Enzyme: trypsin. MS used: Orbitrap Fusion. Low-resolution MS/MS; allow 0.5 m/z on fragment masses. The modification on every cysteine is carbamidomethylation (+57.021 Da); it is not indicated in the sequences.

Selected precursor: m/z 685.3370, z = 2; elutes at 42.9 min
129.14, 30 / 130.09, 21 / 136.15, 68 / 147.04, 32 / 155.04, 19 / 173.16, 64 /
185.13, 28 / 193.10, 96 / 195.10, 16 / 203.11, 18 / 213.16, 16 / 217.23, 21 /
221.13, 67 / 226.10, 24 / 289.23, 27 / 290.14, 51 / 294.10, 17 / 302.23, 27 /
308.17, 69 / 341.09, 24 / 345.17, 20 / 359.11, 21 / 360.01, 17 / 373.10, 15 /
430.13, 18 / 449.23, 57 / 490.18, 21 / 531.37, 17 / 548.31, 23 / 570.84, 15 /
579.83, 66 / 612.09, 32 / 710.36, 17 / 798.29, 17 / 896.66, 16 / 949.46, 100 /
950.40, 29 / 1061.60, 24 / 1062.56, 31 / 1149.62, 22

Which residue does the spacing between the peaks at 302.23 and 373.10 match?
The gap comes to 70.87. The residue that fits is alanine (A), residue mass 71.04.

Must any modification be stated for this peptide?
Yes, this peptide has oxidation on M12.

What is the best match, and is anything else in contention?
* FPGADATLTTTM(ox)K [99%]

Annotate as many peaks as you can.
129.14 [y1-H2O], 147.04 [y1], 217.23 [a2], 294.10 [y2], 302.23 [b3], 345.17 [a4], 373.10 [b4], 612.09 [y12²⁺], 710.36 [y6]

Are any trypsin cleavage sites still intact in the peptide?
Count: 0.

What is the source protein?
Carbamoyl phosphate synthase large chain (carB, A0QWS5), residues 371 to 383.

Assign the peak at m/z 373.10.
The ion b4 gives the peak at m/z 373.10; it corresponds to the first 4 residues (FPGA), charge 1+.

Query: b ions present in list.
b3 and b4.